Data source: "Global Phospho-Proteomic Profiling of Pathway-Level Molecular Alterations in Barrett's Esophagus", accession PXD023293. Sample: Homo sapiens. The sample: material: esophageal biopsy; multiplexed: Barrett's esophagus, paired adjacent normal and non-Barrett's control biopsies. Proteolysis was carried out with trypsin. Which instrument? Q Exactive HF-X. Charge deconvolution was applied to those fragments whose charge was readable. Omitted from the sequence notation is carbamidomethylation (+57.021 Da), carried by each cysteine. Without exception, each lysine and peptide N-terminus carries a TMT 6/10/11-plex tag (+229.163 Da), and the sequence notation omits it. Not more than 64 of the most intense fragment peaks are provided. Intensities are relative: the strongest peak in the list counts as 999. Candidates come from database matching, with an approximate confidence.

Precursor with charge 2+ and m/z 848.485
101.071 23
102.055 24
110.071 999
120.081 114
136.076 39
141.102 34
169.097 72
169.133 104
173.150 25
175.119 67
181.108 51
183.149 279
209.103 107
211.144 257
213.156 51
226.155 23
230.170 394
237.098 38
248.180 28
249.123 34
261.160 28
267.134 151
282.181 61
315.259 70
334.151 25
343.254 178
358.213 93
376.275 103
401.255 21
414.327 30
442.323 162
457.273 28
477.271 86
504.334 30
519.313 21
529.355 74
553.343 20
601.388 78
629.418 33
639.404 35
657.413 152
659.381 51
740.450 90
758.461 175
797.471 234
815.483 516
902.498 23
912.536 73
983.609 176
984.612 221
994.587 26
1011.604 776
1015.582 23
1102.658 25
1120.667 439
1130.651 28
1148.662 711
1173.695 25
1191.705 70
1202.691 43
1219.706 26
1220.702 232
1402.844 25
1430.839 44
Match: LVSQTGPVHAPIFT (prob. 99%)
Mods: only the fixed ones
Elemental formula: C76[13C]4H127N18[15N]O21
Bond coverage: 11 of 13
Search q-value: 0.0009
Taxon: Homo sapiens
Peptide ends: one end was not made by the enzyme
Assignments:
101.071 23 imm. Q
102.055 24 y1-H2O
110.071 999 imm. H
120.081 114 imm. F
136.076 39 ?
141.102 34 int(AP-CO)
169.097 72 int(AP)
169.133 104 ?
173.150 25 ?
175.119 67 ?
181.108 51 int(HA-CO)
183.149 279 int(PI-CO)
209.103 107 int(HA)
211.144 257 int(PI)
213.156 51 ?
226.155 23 ?
230.170 394 whole tag
237.098 38 ?
248.180 28 ?
249.123 34 y2-H2O
261.160 28 int(IF)
267.134 151 y2
282.181 61 int(API)
315.259 70 a1
334.151 25 ?
343.254 178 b1
358.213 93 int(PIF)
376.275 103 ?
401.255 21 ?
414.327 30 a2
442.323 162 b2
457.273 28 ?
477.271 86 y4
504.334 30 ?
519.313 21 ?
529.355 74 b3
553.343 20 ?
601.388 78 ?
629.418 33 a4
639.404 35 b4-H2O
657.413 152 b4
659.381 51 ?
740.450 90 b5-H2O
758.461 175 b5
797.471 234 b6-H2O
815.483 516 b6
902.498 23 ?
912.536 73 b7
983.609 176 a8
984.612 221 ?
994.587 26 b8-NH3
1011.604 776 b8
1015.582 23 ?
1102.658 25 ?
1120.667 439 a9
1130.651 28 b9-H2O
1148.662 711 b9
1173.695 25 ?
1191.705 70 a10
1202.691 43 ?
1219.706 26 b10
1220.702 232 ?
1402.844 25 ?
1430.839 44 ?